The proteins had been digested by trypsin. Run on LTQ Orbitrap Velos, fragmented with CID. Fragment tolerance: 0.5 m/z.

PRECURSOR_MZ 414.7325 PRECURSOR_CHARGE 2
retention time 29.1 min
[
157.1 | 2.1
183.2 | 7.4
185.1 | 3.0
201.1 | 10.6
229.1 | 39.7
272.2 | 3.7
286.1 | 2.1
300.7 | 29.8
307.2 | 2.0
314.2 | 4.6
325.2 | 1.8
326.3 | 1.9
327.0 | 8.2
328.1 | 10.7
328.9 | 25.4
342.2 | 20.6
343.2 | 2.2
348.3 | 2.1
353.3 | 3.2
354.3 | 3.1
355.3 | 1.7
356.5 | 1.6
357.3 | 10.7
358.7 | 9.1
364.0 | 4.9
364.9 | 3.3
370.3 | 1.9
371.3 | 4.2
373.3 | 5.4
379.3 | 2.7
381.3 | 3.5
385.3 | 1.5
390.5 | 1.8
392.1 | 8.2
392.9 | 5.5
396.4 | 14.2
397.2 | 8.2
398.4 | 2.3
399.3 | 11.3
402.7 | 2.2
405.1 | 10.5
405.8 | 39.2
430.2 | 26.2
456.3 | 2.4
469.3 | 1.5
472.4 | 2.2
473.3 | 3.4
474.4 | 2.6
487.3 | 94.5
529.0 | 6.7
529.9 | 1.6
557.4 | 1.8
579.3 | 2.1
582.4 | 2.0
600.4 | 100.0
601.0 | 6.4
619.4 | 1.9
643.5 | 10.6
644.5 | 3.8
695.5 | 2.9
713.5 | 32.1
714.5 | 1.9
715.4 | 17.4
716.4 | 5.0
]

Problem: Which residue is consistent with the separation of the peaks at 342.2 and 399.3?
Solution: The residue mass of glycine (G) is 57.0, which matches the gap of 57.1.

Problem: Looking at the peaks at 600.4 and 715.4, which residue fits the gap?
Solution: Subtraction gives 115.0, which matches the residue mass of aspartate (D) (115.0).

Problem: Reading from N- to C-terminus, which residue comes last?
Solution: Proline, i.e. P.

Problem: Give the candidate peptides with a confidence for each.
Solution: IDIGGTRP, probability 0.99

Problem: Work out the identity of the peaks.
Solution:
a2+: 201.1
b2+: 229.1
y2+: 272.2
y6++: 300.7
a3+: 314.2
b3+: 342.2
b7++: 357.3
a4+: 371.3
y3+: 373.3
b4-H2O+: 381.3
b4+: 399.3
precursor-H2O++: 405.8
y4+: 430.2
b5+: 456.3
y5+: 487.3
y6-H2O+: 582.4
y6+: 600.4
b7-H2O+: 695.5
b7+: 713.5
b7+ iso1: 714.5
y7+: 715.4
y7+ iso1: 716.4

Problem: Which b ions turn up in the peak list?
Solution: b2, b3, b4, b5 and b7.